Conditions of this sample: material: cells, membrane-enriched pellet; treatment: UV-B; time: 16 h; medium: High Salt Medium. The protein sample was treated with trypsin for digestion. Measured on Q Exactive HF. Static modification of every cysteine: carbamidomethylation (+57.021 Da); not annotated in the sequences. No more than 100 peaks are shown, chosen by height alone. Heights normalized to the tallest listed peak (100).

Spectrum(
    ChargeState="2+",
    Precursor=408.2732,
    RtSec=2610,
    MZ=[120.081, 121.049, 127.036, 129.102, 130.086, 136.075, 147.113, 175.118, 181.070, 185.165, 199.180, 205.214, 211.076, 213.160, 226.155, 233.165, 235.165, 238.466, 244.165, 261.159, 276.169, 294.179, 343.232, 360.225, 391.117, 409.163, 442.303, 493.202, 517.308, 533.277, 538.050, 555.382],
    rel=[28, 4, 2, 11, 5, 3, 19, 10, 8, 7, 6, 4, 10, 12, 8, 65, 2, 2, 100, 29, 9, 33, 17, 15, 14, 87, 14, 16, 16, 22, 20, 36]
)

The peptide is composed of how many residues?
It has 7 residues.

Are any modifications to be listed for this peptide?
None.

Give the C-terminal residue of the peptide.
K, that is, lysine.

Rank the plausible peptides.
LFIVVPK (firm)

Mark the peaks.
147.113 -> y1+, 244.165 -> y2+, 343.232 -> y3+, 442.303 -> y4+, 555.382 -> y5+, 261.159 -> b2+, 129.102 -> y1-H2O+, 130.086 -> y1-NH3+, 226.155 -> y2-H2O+, 233.165 -> a2+, 185.165 -> internal IV-CO, 213.160 -> internal IV, 360.225 -> internal FIV, 120.081 -> imm. F

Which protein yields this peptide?
RRM domain-containing protein (CHLRE_12g544050v5, A0A2K3D6P2), residues 114 to 120 (shared; other genes: 1).

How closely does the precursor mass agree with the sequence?
m/z (calc) = 408.2731; error = +0.2 ppm.